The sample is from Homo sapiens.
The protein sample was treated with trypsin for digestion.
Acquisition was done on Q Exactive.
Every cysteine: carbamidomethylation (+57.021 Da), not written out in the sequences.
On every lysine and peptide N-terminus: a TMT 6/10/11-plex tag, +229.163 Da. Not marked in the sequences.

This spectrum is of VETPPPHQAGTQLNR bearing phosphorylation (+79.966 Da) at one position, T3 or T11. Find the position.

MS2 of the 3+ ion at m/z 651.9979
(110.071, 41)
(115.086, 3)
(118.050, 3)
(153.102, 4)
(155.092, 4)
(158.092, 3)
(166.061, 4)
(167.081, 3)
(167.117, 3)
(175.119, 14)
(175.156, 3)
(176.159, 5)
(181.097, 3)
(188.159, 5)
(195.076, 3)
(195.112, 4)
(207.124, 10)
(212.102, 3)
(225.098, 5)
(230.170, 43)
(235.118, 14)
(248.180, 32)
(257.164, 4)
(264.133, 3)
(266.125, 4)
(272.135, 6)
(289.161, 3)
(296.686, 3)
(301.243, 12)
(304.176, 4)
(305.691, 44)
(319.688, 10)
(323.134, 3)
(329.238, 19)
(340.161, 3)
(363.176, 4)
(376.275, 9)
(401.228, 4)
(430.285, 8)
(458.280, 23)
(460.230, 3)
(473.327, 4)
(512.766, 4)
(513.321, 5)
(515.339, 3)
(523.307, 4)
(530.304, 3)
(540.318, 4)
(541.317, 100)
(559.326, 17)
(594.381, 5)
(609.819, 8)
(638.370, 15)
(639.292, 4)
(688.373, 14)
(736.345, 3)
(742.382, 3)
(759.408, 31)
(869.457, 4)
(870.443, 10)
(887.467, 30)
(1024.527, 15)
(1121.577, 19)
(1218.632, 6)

Fits T3, not T11: y7 at 759.408, y8 at 887.467 and y10 at 1121.577. Modification site T3, peptide VET(+79.97)PPPHQAGTQLNR.

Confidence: secure
Matched peaks: 110.071 imm H | 158.092 y1-NH3 | 167.117 PP-CO internal | 175.119 y1 | 195.112 PP internal | 207.124 PH-CO internal | 230.170 cleaved tag | 235.118 PH internal | 266.125 HQ internal | 272.135 y2-NH3 | 289.161 y2 | 301.243 a1 | 329.238 b1 | 363.176 PHQ internal | 430.285 a2 | 458.280 b2 | 460.230 PPHQ internal | 512.766 y9(2+) | 530.304 y4 | 541.317 b3-H3PO4 | 609.819 y11(2+) | 638.370 b4-H3PO4 | 639.292 b3 | 688.373 y6 | 736.345 b4 | 742.382 y7-NH3 | 759.408 y7 | 869.457 y8-H2O | 870.443 y8-NH3 | 887.467 y8 | 1024.527 y9 | 1121.577 y10 | 1218.632 y11